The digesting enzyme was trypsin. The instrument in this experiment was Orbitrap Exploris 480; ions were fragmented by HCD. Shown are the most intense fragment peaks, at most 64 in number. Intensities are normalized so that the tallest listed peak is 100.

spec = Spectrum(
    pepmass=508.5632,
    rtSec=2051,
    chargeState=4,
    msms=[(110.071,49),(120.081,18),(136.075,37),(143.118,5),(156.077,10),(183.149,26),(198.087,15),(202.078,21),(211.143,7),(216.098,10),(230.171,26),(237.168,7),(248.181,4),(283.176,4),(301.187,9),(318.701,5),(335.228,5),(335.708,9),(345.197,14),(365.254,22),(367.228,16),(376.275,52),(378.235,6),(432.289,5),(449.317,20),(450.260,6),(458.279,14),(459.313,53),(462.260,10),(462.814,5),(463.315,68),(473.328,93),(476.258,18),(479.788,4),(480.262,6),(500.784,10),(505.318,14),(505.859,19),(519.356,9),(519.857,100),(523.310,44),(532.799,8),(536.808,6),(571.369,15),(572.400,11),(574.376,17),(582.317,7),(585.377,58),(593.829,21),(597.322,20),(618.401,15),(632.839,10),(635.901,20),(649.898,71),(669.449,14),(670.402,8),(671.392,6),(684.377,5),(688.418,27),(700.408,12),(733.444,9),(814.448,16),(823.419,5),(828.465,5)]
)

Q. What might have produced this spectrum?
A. (+229.16)-AAK(+229.16)PVIMEPIM(+15.99)K(+229.16)
How sure: 0.99

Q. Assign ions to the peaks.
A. y1 (376.275); y2 (523.310); y3++ (318.701); y4 (733.444); y4++ (367.228); b3++ (365.254); b5++ (463.315); b6++ (519.857); b7++ (585.377); b8++ (649.898); y2-CH4SO (459.313); y3-CH4SO (572.400); y4-CH4SO (669.449); y4-CH4SO++ (335.228); intact tag (230.171)

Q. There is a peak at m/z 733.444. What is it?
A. The signal at m/z 733.444 is annotated y4: the last 4 residues (PIMK), charge 1+.